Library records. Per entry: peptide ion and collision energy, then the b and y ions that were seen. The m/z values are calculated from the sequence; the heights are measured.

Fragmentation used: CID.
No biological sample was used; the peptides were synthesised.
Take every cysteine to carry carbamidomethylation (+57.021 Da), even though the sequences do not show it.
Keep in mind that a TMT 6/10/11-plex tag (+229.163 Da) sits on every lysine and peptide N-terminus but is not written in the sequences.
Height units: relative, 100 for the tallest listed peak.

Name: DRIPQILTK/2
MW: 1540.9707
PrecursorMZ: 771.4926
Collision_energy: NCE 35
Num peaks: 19
345.197 7 b1
376.276 18 y1
420.250 1 b5++
477.323 16 y2
501.298 19 b2
583.858 3 b8++
590.407 17 y3
599.398 100 y8++
614.382 11 b3
703.492 8 y4
711.435 3 b4
831.550 1 y5
839.494 3 b5
928.603 42 y6
952.578 7 b6
1041.687 18 y7
1065.662 10 b7
1166.709 11 b8
1197.788 7 y8

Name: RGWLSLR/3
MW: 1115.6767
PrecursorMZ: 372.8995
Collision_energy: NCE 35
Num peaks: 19
175.119 73 y1
188.121 4 y3++
193.639 24 b1++
222.150 16 b2++
244.663 8 y4++
288.203 22 y2
315.190 13 b3++
337.703 3 y5++
375.235 72 y3
386.271 3 b1
415.248 100 b5++
443.293 14 b2
471.790 88 b6++
488.319 57 y4
629.372 3 b3
674.398 11 y5
731.420 11 y6
742.456 2 b4
829.488 10 b5

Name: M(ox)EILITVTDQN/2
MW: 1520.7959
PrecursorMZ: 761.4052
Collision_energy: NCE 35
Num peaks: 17
261.119 8 y2
376.146 10 y3
377.206 8 b1
477.194 47 y4
506.248 3 b2
576.262 20 y5
619.332 23 b3
677.310 68 y6
732.416 20 b4
790.394 12 y7
845.500 100 b5
903.478 25 y8
946.548 23 b6
1045.616 80 b7
1145.605 3 y10
1146.664 20 b8
1261.691 10 b9

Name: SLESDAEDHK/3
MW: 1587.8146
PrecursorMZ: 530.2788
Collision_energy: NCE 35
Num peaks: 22
257.171 38 y2++
314.684 30 y3++
317.202 2 b1
376.276 61 y1
379.206 5 y4++
414.724 100 y5++
430.286 7 b2
472.238 3 y6++
513.335 34 y2
515.754 9 y7++
559.329 18 b3
580.275 1 y8++
607.280 21 b9++
628.362 18 y3
636.817 3 y9++
646.361 5 b4
757.404 5 y4
761.388 79 b5
828.441 1 y5
832.425 17 b6
961.468 16 b7
1076.495 25 b8

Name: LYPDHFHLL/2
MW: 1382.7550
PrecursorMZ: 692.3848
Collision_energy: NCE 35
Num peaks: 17
245.186 1 y2
343.254 4 b1
382.245 9 y3
428.232 9 b5++
501.766 8 b6++
506.318 7 b2
529.313 5 y4
570.295 100 b7++
603.370 3 b3
626.837 94 b8++
666.372 14 y5
718.397 29 b4
781.399 2 y6
855.456 12 b5
878.452 3 y7
1002.525 29 b6
1041.515 3 y8

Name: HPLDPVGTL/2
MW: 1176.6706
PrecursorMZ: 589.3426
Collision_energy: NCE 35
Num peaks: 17
233.150 3 y2
290.171 3 y3
346.700 20 b4++
367.229 21 b1
395.226 26 b5++
444.761 53 b6++
464.282 2 b2
473.271 40 b7++
486.292 49 y5
523.795 60 b8++
577.366 20 b3
601.319 8 y6
692.393 100 b4
789.446 3 b5
811.456 15 y8
888.514 22 b6
945.536 11 b7

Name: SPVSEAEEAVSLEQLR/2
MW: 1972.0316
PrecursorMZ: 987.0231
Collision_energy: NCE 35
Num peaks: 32
288.203 1 y2
317.202 21 b1
414.255 1 b2
416.262 14 y3
458.267 2 y8++
513.323 17 b3
545.304 9 y4
600.355 13 b4
658.388 10 y5
729.398 34 b5
730.865 7 y13++
745.420 40 y6
800.435 18 b6
828.926 5 y15++
844.489 18 y7
915.526 45 y8
929.478 27 b7
1044.568 32 y9
1058.520 30 b8
1129.557 30 b9
1173.611 21 y10
1228.626 37 b10
1244.648 49 y11
1315.658 9 b11
1373.691 15 y12
1428.742 2 b12
1460.723 39 y13
1557.785 14 b13
1559.791 5 y14
1656.844 100 y15
1685.843 5 b14
1798.927 9 b15

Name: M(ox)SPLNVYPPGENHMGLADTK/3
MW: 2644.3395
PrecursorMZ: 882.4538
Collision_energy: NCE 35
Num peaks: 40
376.276 9 y1
377.206 2 b1
464.238 2 b2
477.323 17 y2
551.300 2 y8++
561.290 3 b3
592.350 5 y3
608.321 4 y9++
663.387 11 y4
672.843 2 y10++
674.374 4 b4
701.353 7 y11++
749.880 4 y12++
776.472 7 y5
788.417 10 b5
798.406 100 y13++
833.493 26 y6
841.414 16 b13++
887.486 9 b6
906.934 5 b14++
929.472 1 y15++
935.445 7 b15++
964.534 12 y7
986.493 16 y16++
991.987 4 b16++
1027.505 7 b17++
1043.035 2 y17++
1050.549 43 b7
1085.019 12 b18++
1091.562 3 y18++
1101.592 3 y8
1135.078 4 y19++
1147.602 1 b8
1215.635 3 y9
1244.655 11 b9
1401.699 1 y11
1430.719 1 b11
1498.752 4 y12
1544.762 2 b12
1595.805 5 y13

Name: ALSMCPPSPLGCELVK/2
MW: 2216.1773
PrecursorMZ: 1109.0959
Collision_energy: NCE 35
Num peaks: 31
376.276 10 y1
414.291 10 b2
475.344 6 y2
501.323 19 b3
588.428 6 y3
632.364 19 b4
664.876 1 y10++
713.402 17 y11++
717.471 4 y4
792.395 71 b5
793.418 18 y12++
877.501 4 y5
889.447 3 b6
934.523 14 y6
986.500 1 b7
1047.607 2 y7
1073.532 16 b8
1144.660 28 y8
1231.692 11 y9
1283.669 6 b10
1328.745 16 y10
1340.690 2 b11
1425.797 100 y11
1500.721 2 b12
1585.828 14 y12
1629.764 4 b13
1716.868 4 y13
1742.848 4 b14
1803.901 6 y14
1841.916 9 b15
1916.984 2 y15

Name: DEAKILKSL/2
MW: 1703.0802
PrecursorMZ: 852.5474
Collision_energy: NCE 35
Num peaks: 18
345.197 22 b1
474.240 3 b2
545.277 1 b3
564.855 1 b6++
576.392 5 y3
580.413 3 y6++
615.931 12 y7++
680.452 100 y8++
689.476 7 y4
743.484 30 b7++
787.000 22 b8++
802.560 9 y5
902.535 5 b4
1015.619 3 b5
1128.703 4 b6
1159.818 2 y6
1230.855 4 y7
1359.898 30 y8